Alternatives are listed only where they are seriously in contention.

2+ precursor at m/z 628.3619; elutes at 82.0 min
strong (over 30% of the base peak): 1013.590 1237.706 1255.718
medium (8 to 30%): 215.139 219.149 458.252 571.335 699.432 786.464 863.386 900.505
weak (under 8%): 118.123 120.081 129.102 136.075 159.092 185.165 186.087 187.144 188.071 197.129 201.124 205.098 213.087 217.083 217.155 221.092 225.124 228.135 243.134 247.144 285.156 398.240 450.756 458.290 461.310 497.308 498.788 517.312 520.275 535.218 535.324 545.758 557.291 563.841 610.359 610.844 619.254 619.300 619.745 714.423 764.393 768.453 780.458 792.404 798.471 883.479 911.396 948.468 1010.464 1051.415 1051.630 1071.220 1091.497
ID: ELLNSKLPRW (prob. 99%)
Modified residues: none
Molecular formula: C58H94N16O15
Precursor mass error: +0.6 ppm
Share of listed intensity explained: 59%
Cleavages seen: 8 of 9
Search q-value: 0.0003
From protein: BAR/IMD domain-containing adapter protein 2-like 1 (BAIAP2L1, Q9UHR4)
Taxon: Homo sapiens
Order not shown by the fragments: P8-R9
Assigned peaks:
ion	m/z
immonium W	159.09
y1	205.10
a2	215.14
b2-H2O	225.12
b2	243.13
y7++	450.76
y3	458.25
y8-NH3++	498.79
b9-H2O++	517.31
b5	557.29
y9++	563.84
y4	571.34
y5	699.43
y6-H2O	768.45
b7-H2O	780.46
y6	786.46
b7	798.47
y7-NH3	883.48
y7	900.51
y8	1013.59
b9	1051.63
precursor	1255.72

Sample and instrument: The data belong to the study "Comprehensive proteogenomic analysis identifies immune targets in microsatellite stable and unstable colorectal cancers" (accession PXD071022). Derived from Homo sapiens. Sample details: material: primary tumor tissue (large intestine); clinical group: colorectal adenocarcinoma; extract: HLA class I peptides (W6/32 immunoprecipitation). Which protease was used? None; the peptides were measured undigested. Run on Orbitrap Ascend.